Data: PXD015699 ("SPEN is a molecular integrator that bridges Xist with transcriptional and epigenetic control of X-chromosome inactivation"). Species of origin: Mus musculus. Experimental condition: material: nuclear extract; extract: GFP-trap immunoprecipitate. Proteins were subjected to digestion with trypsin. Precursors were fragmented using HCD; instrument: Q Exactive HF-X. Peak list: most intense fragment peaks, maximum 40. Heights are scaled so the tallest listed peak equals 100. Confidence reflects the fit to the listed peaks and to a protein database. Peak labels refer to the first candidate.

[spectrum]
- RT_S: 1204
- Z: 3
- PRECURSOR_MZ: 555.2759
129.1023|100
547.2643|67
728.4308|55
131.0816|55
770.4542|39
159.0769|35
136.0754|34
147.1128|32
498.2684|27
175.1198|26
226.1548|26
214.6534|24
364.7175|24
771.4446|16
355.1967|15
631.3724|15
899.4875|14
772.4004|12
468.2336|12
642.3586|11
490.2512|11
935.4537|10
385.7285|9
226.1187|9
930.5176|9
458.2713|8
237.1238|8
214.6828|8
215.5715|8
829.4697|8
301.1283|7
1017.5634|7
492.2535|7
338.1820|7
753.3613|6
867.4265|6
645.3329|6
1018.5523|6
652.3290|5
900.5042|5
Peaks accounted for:
129.1023,y1-H2O
131.0816,a2
147.1128,y1
159.0769,b2
364.7175,y7^2
631.3724,y6
645.3329,y13^2
728.4308,y7
753.3613,y15^2
829.4697,y8
930.5176,y9
1017.5634,y10
Best hit: SATDGNTSTTPPTSAKK (prob. 0.99)
PTMs: none; Monoisotopic mass: 1662.8061 Da; Intensity explained: 44%; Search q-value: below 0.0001; Source protein: Cullin-4B (Cul4b, A2A432); Protein positions: 97-113; Taxon: Mus musculus; Precursor neutral mass: 1662.806 Da; Order not shown by the fragments: S1-A2, T3-D4, G5-T7, P12-K16